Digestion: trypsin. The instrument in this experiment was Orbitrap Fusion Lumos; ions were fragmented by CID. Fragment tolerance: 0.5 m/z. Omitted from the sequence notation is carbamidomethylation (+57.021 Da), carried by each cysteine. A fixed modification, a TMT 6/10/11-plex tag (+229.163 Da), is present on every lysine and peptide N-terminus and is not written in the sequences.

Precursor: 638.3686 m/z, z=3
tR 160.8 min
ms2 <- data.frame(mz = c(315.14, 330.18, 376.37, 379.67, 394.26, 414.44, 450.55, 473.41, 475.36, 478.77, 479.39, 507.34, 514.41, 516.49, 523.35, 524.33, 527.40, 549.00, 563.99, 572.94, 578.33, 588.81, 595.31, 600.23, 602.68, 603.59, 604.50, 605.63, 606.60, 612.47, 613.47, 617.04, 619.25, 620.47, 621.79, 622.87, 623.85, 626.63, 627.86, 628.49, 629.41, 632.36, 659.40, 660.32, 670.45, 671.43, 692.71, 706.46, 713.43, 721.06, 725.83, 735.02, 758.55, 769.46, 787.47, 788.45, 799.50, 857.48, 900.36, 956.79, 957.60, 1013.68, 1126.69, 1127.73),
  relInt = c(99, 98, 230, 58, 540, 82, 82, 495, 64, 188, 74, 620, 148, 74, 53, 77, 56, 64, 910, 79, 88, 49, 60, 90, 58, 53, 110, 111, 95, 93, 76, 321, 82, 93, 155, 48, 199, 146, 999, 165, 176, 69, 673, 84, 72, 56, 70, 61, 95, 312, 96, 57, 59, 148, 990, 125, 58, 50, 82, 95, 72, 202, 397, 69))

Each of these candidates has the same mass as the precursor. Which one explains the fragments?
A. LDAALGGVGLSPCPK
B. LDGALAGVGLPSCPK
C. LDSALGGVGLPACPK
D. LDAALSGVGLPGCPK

Candidate D.

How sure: almost certain
Labelled peaks:
787.47: y5
563.99: b10²⁺
507.34: b9²⁺
394.26: y5²⁺
473.41: y2
1126.69: b10
721.06: b13²⁺
376.37: y1
1013.68: b9
478.77: b8²⁺
769.46: b14²⁺ or y5-H2O
788.45: y5 M+1
713.43: b5
612.47: b11²⁺
1127.73: b10 M+1
857.48: b7